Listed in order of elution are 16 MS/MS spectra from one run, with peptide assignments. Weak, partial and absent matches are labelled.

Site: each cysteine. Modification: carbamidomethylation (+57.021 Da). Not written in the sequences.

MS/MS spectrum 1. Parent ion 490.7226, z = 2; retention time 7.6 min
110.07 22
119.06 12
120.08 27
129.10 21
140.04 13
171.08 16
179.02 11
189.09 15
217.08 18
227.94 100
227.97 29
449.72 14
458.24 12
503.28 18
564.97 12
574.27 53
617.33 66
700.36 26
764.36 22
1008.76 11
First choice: TDM[Oxidation]GGPSATK
Chance of being right: 90%
Peak labels:
503.28 → y5
617.33 → y7
764.36 → y8
217.08 → b2
129.10 → y1-H2O
700.36 → y8-CH4SO
189.09 → a2

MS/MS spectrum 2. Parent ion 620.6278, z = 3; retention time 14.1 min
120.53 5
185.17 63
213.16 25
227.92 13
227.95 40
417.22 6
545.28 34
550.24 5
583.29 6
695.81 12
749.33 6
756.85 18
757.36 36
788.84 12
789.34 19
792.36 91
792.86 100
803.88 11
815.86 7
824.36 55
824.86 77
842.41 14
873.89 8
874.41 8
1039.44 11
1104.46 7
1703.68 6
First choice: LVAGEM[Oxidation]SRNEPDQGGQR
Chance of being right: 90%
Peak labels:
417.22 → y4
545.28 → y5
757.36 → y7
695.81 → y12 2+
788.84 → y14 2+
824.36 → y15 2+
873.89 → y16 2+
213.16 → b2
756.85 → y14-CH4SO 2+
792.36 → y15-CH4SO 2+
842.41 → b8-H2O
185.17 → a2
789.34 → y14 2+ isotope
792.86 → y15-CH4SO 2+ isotope
824.86 → y15 2+ isotope

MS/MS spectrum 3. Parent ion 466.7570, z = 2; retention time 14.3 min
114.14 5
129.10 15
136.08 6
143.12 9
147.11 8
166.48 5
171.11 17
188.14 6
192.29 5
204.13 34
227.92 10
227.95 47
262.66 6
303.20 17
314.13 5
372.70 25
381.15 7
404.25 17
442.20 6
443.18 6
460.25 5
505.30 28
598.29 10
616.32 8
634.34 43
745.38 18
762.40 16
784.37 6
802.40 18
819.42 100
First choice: LGQETTVGK
Chance of being right: 99%
Peak labels:
147.11 → y1
204.13 → y2
303.20 → y3
404.25 → y4
505.30 → y5
634.34 → y6
762.40 → y7
819.42 → y8
171.11 → b2
129.10 → y1-H2O
745.38 → y7-NH3
372.70 → y7-H2O 2+
802.40 → y8-NH3
143.12 → a2

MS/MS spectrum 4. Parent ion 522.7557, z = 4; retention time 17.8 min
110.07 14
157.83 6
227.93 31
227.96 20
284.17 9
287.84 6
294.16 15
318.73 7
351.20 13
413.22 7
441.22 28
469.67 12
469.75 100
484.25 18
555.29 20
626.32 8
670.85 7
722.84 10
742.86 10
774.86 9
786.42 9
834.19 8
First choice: HGVFVGSAM[Oxidation]RSESTAAAEHK
Chance of being right: 90%
Peak labels:
284.17 → y2
484.25 → y4
555.29 → y5
626.32 → y6
774.86 → y15 2+
294.16 → b3
441.22 → b4
742.86 → y15-CH4SO 2+
722.84 → b14-H2O 2+
110.07 → immonium H

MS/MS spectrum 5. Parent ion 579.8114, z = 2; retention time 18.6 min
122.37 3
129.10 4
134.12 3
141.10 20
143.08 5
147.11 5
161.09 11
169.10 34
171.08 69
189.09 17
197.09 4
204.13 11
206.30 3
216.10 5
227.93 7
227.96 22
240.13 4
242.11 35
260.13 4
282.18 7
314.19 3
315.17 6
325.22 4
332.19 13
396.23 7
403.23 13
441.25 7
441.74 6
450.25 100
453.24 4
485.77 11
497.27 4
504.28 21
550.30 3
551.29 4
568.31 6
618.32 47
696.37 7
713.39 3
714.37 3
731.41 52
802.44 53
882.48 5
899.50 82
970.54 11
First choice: TSAPAINTAQGK
Chance of being right: 99%
Peak labels:
147.11 → y1
204.13 → y2
332.19 → y3
403.23 → y4
504.28 → y5
618.32 → y6
731.41 → y7
802.44 → y8
899.50 → y9
450.25 → y9 2+
970.54 → y10
485.77 → y10 2+
189.09 → b2
260.13 → b3
129.10 → y1-H2O
314.19 → y3-H2O
315.17 → y3-NH3
713.39 → y7-H2O
714.37 → y7-NH3
441.25 → y9-H2O 2+
441.74 → y9-NH3 2+
171.08 → b2-H2O
242.11 → b3-H2O
161.09 → a2
141.10 → int(AP-CO)
169.10 → int(AP)
216.10 → int(NT)
240.13 → int(APA)
282.18 → int(PAI)
396.23 → int(PAIN)
497.27 → int(PAINT)
568.31 → int(PAINTA)

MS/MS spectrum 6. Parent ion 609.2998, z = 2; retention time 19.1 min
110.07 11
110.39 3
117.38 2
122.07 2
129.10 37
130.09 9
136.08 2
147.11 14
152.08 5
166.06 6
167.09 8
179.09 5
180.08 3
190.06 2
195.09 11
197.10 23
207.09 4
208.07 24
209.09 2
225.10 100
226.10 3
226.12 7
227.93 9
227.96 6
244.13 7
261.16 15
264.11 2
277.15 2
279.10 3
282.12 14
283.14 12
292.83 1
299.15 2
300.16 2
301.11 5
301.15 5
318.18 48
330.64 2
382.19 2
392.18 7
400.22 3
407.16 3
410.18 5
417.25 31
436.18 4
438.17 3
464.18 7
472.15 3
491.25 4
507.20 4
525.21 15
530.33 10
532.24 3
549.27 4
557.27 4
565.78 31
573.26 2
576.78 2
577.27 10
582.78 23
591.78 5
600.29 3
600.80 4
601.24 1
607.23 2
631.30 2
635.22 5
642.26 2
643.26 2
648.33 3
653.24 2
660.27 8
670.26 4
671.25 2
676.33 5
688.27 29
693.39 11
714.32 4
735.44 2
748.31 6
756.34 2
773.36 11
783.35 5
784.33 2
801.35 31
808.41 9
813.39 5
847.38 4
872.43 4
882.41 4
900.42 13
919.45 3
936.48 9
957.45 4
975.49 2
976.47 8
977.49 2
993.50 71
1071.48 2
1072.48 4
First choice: SHGQDYLVGNK
Chance of being right: 99%
Peak labels:
147.11 → y1
261.16 → y2
318.18 → y3
417.25 → y4
530.33 → y5
693.39 → y6
808.41 → y7
936.48 → y8
993.50 → y9
565.78 → y10 2+
225.10 → b2
282.12 → b3
410.18 → b4
525.21 → b5
688.27 → b6
801.35 → b7
900.42 → b8
957.45 → b9
1071.48 → b10
129.10 → y1-H2O
130.09 → y1-NH3
244.13 → y2-NH3
301.15 → y3-NH3
400.22 → y4-NH3
919.45 → y8-NH3
975.49 → y9-H2O
976.47 → y9-NH3
557.27 → y10-NH3 2+
207.09 → b2-H2O
264.11 → b3-H2O
507.20 → b5-H2O
670.26 → b6-H2O
671.25 → b6-NH3
783.35 → b7-H2O
784.33 → b7-NH3
392.18 → b7-H2O 2+
882.41 → b8-H2O
197.10 → a2
660.27 → a6
773.36 → a7
872.43 → a8
600.29 → prec-H2O 2+
167.09 → int(HG-CO)
195.09 → int(HG)
277.15 → int(YL)
279.10 → int(DY)
301.11 → int(GQD)
407.16 → int(QDY)
438.17 → int(HGQD)
464.18 → int(GQDY)
491.25 → int(DYLV)
110.07 → immonium H
136.08 → immonium Y
600.80 → prec-H2O 2+ isotope

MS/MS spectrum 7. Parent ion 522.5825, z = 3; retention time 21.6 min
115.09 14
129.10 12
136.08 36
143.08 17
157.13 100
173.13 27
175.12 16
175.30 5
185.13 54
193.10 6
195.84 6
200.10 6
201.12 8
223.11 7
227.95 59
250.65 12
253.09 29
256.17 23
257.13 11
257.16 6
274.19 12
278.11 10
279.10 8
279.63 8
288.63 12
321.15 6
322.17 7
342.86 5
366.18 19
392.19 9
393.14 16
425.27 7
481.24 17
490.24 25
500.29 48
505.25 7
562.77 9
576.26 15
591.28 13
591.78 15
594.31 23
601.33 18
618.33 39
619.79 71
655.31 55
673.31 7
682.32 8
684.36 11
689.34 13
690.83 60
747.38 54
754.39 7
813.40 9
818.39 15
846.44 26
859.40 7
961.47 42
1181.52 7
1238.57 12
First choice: ARM[Oxidation]NSLEM[Oxidation]TPEVR
Chance of being right: 70%
Next best: anything else - 30%
Peak labels:
175.12 → y1
274.19 → y2
500.29 → y4
250.65 → y4 2+
601.33 → y5
576.26 → b5
288.63 → b5 2+
689.34 → b6
818.39 → b7
257.16 → y2-NH3
366.18 → y6-NH3 2+
859.40 → y7-H2O
279.63 → b5-H2O 2+
754.39 → b7-CH4SO
Likely co-fragmented peptide: ALAAGGYDVEKNNSR (3+), giving b2 185.13, b3 256.17, y4 490.24, y5 618.33, y6 747.38, y8 961.47, y11 1238.57

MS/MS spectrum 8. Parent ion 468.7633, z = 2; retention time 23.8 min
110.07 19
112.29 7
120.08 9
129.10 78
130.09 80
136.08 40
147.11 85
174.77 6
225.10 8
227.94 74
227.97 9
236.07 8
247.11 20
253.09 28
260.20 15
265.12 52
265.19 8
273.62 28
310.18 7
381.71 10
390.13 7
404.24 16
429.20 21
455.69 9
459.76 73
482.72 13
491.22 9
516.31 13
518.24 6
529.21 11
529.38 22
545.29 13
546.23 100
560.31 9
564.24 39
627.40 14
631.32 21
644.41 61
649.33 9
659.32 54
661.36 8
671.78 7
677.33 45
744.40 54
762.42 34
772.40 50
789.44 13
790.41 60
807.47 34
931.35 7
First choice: EYDRLLK
Chance of being right: 95%
Peak labels:
147.11 → y1
260.20 → y2
529.38 → y4
265.19 → y4 2+
644.41 → y5
807.47 → y6
404.24 → y6 2+
564.24 → b4
677.33 → b5
790.41 → b6
129.10 → y1-H2O
130.09 → y1-NH3
390.13 → b3-H2O
546.23 → b4-H2O
273.62 → b4-H2O 2+
659.32 → b5-H2O
772.40 → b6-H2O
265.12 → a2
649.33 → a5
762.42 → a6
459.76 → prec-H2O 2+
136.08 → immonium Y

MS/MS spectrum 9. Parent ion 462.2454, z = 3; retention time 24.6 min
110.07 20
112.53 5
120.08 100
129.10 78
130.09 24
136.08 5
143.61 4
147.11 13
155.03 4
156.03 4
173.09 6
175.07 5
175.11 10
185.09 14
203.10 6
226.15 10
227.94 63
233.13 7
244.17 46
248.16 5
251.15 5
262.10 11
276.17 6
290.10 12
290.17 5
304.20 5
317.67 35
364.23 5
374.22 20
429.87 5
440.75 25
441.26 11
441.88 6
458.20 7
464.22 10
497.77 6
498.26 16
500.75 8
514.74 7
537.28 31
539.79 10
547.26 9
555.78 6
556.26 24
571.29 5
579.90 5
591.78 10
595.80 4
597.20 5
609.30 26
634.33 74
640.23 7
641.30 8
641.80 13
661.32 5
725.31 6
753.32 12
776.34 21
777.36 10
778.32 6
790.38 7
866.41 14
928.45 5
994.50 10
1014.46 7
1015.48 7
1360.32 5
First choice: FKDSDGQHLLPK
Chance of being right: 99%
Peak labels:
147.11 → y1
244.17 → y2
304.20 → y5 2+
497.77 → y9 2+
276.17 → b2
778.32 → b7
458.20 → b8 2+
514.74 → b9 2+
571.29 → b10 2+
129.10 → y1-H2O
130.09 → y1-NH3
226.15 → y2-H2O
364.23 → int(HLL)
110.07 → immonium H
120.08 → immonium F

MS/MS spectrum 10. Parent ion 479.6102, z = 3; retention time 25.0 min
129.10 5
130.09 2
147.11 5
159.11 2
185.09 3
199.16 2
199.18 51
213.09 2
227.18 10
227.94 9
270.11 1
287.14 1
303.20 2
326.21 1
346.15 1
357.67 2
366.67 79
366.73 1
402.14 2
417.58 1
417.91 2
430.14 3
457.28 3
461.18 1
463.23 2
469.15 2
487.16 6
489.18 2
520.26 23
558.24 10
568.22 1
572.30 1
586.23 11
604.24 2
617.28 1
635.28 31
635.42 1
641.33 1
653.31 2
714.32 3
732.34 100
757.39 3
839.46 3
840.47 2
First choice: VSPSVKPAVDPAAAK
Chance of being right: 75%
Next best: anything else - 25%
Peak labels:
147.11 → y1
457.28 → y5
572.30 → y6
839.46 → y9
417.58 → y13 3+
129.10 → y1-H2O
130.09 → y1-NH3
159.11 → a2
417.91 → y13 3+ isotope

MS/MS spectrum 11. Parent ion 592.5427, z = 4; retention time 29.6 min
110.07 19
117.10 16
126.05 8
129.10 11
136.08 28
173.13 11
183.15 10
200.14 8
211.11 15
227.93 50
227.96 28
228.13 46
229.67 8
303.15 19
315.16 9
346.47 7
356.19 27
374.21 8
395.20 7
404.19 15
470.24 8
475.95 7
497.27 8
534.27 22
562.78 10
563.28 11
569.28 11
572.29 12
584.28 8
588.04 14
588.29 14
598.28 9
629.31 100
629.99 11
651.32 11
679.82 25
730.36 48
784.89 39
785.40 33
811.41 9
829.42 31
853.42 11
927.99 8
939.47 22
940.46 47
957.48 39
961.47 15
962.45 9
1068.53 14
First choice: no peptide assigned

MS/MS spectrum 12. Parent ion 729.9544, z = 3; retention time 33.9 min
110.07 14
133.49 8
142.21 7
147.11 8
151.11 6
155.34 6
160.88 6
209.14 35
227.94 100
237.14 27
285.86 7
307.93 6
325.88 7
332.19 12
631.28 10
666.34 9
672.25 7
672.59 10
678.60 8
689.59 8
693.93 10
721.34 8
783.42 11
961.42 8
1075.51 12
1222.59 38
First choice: no confident match

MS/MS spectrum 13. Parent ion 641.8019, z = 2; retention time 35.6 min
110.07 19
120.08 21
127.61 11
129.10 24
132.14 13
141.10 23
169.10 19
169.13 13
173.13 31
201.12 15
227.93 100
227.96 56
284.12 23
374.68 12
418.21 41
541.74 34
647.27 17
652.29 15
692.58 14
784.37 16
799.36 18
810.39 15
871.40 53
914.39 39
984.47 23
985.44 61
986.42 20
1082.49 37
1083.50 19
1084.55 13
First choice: no peptide assigned

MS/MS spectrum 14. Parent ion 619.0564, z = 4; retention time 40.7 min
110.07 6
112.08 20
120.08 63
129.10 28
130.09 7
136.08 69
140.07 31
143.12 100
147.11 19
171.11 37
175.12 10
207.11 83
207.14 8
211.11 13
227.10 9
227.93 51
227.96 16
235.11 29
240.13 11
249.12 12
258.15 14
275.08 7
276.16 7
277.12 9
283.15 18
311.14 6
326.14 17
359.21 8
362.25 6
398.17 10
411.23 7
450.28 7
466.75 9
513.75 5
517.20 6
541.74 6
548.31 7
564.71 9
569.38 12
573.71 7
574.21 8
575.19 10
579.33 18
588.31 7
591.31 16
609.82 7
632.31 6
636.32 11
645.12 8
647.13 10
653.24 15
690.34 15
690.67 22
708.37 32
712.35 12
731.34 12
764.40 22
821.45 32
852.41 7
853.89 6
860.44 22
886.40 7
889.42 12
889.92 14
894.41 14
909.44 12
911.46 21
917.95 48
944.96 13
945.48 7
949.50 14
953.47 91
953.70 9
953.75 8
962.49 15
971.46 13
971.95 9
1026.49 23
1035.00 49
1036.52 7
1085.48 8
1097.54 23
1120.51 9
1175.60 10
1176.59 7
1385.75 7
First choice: GLSFYADTERASPEQLEEFRK
Chance of being right: 99%
Peak labels:
147.11 → y1
450.28 → y3
579.33 → y4
708.37 → y5
821.45 → y6
411.23 → y6 2+
949.50 → y7
1175.60 → y9
588.31 → y9 2+
860.44 → y14 2+
917.95 → y15 2+
953.47 → y16 2+
1035.00 → y17 2+
690.34 → y17 3+
171.11 → b2
258.15 → b3
129.10 → y1-H2O
130.09 → y1-NH3
466.75 → y7-NH3 2+
909.44 → y15-NH3 2+
944.96 → y16-NH3 2+
1026.49 → y17-NH3 2+
240.13 → b3-H2O
143.12 → a2
207.11 → int(SF-CO)
227.10 → int(PE)
235.11 → int(SF)
249.12 → int(EF-CO)
277.12 → int(EF)
283.15 → int(FY-CO)
311.14 → int(FY)
398.17 → int(SFY)
120.08 → immonium F
136.08 → immonium Y
690.67 → y17 3+ isotope

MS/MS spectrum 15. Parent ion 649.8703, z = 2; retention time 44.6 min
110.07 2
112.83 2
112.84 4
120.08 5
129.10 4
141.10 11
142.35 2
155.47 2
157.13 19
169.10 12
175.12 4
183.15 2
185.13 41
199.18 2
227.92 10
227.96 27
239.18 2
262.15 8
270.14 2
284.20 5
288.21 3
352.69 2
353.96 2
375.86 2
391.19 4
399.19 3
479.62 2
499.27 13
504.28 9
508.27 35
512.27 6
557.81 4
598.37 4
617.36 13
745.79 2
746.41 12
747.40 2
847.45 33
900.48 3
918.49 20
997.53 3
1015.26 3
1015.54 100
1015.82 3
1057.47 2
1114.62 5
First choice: ALVPATELLESR
Chance of being right: 99%
Peak labels:
175.12 → y1
262.15 → y2
391.19 → y3
504.28 → y4
617.36 → y5
746.41 → y6
847.45 → y7
918.49 → y8
1015.54 → y9
508.27 → y9 2+
1114.62 → y10
557.81 → y10 2+
185.13 → b2
284.20 → b3
900.48 → y8-H2O
997.53 → y9-H2O
499.27 → y9-H2O 2+
157.13 → a2
141.10 → int(PA-CO)
169.10 → int(PA)
270.14 → int(PAT)
399.19 → int(PATE)
512.27 → int(PATEL)

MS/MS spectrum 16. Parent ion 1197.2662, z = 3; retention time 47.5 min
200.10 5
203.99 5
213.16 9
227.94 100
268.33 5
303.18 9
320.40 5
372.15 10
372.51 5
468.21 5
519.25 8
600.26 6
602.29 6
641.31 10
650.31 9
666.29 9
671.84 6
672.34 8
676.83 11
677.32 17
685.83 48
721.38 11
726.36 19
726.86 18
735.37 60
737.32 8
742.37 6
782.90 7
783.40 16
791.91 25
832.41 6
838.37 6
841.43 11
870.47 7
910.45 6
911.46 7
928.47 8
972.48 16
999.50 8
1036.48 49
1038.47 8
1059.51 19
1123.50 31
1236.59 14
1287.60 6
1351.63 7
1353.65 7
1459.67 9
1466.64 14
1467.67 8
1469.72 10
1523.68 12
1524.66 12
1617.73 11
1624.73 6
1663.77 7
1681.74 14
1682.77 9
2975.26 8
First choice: unknown

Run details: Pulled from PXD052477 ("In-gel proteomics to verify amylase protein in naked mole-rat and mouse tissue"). Species in the dataset: Mus musculus and Heterocephalus glaber. Sample details: extract: in-gel tryptic digest. Digestion was done with trypsin. Tandem mass spectra were obtained on Orbitrap Exploris 480 by means of HCD fragmentation.